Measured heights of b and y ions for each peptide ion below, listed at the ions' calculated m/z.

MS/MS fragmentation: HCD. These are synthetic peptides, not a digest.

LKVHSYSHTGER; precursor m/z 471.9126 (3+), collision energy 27
175.119 11 [y1]
242.186 26 [b2]
300.148 12 [y5(2+)]
341.255 16 [b3]
343.664 4 [y6(2+)]
361.183 17 [y3]
408.224 3 [b7(2+)]
462.231 31 [y4]
468.712 25 [y8(2+)]
476.754 11 [b8(2+)]
527.277 3 [b9(2+)]
537.242 86 [y9(2+)]
586.776 100 [y10(2+)]
599.290 12 [y5]
620.309 3 [b11(2+)]
650.823 21 [y11(2+)]
686.322 10 [y6]
849.385 10 [y7]
936.417 34 [y8]

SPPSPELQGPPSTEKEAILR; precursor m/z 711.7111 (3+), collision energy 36
175.119 28 [y1]
185.092 100 [b2]
282.145 37 [b3]
288.203 9 [y2]
365.235 4 [y6(2+)]
369.177 17 [b4]
401.287 6 [y3]
466.230 1 [b5]
472.324 32 [y4]
523.796 2 [y9(2+)]
572.322 17 [y10(2+)]
595.272 5 [b6]
601.367 27 [y5]
620.848 65 [y11(2+)]
649.359 35 [y12(2+)]
708.356 3 [b7]
713.388 10 [y13(2+)]
729.462 29 [y6]
769.930 18 [y14(2+)]
834.452 4 [y15(2+)]
858.504 15 [y7]
882.978 35 [y16(2+)]
893.436 4 [b9]
926.494 7 [y17(2+)]
959.552 17 [y8]
975.021 15 [y18(2+)]
990.489 1 [b10]
1046.584 19 [y9]
1087.542 1 [b11]
1143.637 56 [y10]
1240.690 59 [y11]
1297.711 85 [y12]
1425.770 19 [y13]
1538.854 7 [y14]
1667.896 2 [y15]
1764.949 1 [y16]

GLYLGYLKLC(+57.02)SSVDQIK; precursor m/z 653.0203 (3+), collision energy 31
147.113 17 [y1]
171.113 15 [b2]
260.197 10 [y2]
334.176 50 [b3]
388.255 5 [y3]
447.260 5 [b4]
503.282 7 [y4]
504.282 7 [b5]
589.316 21 [y10(2+)]
645.858 14 [y11(2+)]
689.383 6 [y6]
727.390 12 [y12(2+)]
727.889 10 [b13(2+)]
755.900 100 [y13(2+)]
776.415 12 [y7]
812.442 46 [y14(2+)]
893.974 22 [y15(2+)]
936.445 18 [y8]
1049.530 20 [y9]
1177.625 10 [y10]

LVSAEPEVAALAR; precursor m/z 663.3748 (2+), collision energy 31
175.119 23 [y1]
213.160 27 [b2]
246.156 5 [y2]
300.192 8 [b3]
359.240 8 [y3]
371.229 3 [b4]
413.743 25 [y8(2+)]
478.264 2 [y9(2+)]
500.271 6 [b5]
501.314 6 [y5]
600.383 5 [y6]
729.425 3 [y7]
825.435 3 [b8]
826.478 100 [y8]
955.521 17 [y9]
1026.558 7 [y10]
1113.590 45 [y11]